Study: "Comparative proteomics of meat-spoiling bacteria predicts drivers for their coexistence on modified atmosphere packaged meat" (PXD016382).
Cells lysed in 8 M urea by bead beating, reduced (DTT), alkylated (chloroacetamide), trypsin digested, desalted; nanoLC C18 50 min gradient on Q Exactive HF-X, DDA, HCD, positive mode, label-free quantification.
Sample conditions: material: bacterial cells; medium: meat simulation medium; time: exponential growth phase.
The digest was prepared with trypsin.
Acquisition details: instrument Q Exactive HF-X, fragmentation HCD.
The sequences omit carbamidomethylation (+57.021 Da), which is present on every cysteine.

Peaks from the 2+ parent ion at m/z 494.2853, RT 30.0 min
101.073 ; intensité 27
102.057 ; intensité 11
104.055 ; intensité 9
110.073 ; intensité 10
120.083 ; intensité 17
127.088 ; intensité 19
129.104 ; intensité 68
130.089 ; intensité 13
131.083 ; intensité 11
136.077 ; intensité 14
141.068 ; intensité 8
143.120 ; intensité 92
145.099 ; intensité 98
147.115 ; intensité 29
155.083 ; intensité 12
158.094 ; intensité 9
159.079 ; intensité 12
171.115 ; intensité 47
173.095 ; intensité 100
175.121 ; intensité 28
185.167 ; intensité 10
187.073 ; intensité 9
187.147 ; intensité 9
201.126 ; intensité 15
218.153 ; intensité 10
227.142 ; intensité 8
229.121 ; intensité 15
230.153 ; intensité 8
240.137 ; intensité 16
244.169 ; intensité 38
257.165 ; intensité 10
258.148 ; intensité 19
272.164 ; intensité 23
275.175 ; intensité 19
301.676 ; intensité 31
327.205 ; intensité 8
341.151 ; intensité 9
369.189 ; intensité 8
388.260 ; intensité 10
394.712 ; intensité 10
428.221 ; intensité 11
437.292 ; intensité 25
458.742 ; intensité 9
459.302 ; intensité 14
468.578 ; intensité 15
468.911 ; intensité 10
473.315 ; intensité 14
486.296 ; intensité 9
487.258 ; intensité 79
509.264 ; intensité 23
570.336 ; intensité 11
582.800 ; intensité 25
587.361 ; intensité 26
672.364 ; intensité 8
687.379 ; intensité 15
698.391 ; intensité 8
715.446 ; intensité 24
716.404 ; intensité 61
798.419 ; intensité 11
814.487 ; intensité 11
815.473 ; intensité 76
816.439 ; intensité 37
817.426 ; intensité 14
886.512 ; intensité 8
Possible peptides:
1. TAVEQAIQK: 99%
Formula: C42H74N12O15; Calculated mass: 986.5397 Da; Precursor error: +16.6 ppm; Matched intensity: 48%
Marked peaks:
mz,ion
173.095,b2
145.099,a2
815.473,y7
129.104,y1-H2O
716.404,y6
244.169,a3
147.115,y1
101.073,imm(Q)
587.361,y5
272.164,b3
258.148,y2-NH3
275.175,y2
459.302,y4
130.089,y1-NH3
155.083,b2-H2O
570.336,y5-NH3
428.221,int AVEQ
102.057,imm(E)
257.165,y2-H2O
388.260,y3
886.512,y8
698.391,y6-H2O
230.153,y4++